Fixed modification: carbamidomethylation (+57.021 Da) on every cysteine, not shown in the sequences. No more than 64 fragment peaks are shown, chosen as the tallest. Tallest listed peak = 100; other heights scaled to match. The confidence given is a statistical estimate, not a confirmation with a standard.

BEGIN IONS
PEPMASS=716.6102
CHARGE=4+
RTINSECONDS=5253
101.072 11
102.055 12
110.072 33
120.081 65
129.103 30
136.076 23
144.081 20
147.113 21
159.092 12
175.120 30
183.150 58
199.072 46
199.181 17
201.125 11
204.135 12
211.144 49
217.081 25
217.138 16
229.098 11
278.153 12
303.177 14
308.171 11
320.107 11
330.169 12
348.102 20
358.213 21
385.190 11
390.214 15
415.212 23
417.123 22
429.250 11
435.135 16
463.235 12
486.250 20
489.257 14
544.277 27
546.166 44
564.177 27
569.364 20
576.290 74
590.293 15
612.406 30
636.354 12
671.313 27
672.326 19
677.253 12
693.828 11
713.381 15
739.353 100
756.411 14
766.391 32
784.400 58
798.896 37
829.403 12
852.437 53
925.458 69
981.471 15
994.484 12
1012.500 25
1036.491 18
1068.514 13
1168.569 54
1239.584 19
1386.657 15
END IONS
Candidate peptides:
#1 EAIYHGIPMVGVPLFADQPDNIAHMK, probability 0.99
Calculated monoisotopic mass: 2862.4197 Da; From protein: UDP-glucuronosyltransferase 2B4 (UGT2B4, P06133); Neutral mass: 2862.412 Da; Order not fixed by the main ion series: E1-G6, P8-M9, V10-G11, P13-L14, A16-Q18, P19-D20, N21-I22
Peak identities: 101.072 is immonium Q; 102.055 is a1; 110.072 is immonium H; 120.081 is immonium F; 129.103 is y1-H2O; 136.076 is immonium Y; 147.113 is y1; 278.153 is y2; 308.171 is int HGI; 358.213 is int PLF; 385.190 is int PMVG; 415.212 is y3; 429.250 is int PLFA; 463.235 is y8 2+; 486.250 is y4; 544.277 is int PLFAD; 671.313 is b6; 693.828 is y12 2+; 713.381 is y6; 756.411 is a7; 766.391 is b7-H2O; 784.400 is b7; 798.896 is y14 2+; 925.458 is y8; 994.484 is b9-H2O; 1012.500 is b9; 1036.491 is y9-NH3; 1168.569 is b11; 1239.584 is y11; 1386.657 is y12

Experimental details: The sample under study is from Homo sapiens. Conditions of this sample: material: liver tissue; method: LC-MS/MS, Q Exactive HF. Fragmentation technique: HCD.